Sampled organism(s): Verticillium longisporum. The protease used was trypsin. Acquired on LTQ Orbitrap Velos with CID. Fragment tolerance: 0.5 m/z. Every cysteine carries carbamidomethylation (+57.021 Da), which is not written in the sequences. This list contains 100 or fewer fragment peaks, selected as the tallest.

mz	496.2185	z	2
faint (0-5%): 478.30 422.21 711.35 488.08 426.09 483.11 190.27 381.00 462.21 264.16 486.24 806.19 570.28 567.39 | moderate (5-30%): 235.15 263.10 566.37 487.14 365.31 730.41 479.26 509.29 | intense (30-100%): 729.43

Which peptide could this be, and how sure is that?
YVYGSSCR [99%]

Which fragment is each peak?
  729.43 y6
  235.15 a2
  263.10 b2
  566.37 y5
  487.14 prec-H2O++
  365.31 y6++
  730.41 y6 13C
  509.29 y4
  422.21 y3
  711.35 y6-H2O
  426.09 b3
  483.11 b4
  570.28 b5
  567.39 y5 13C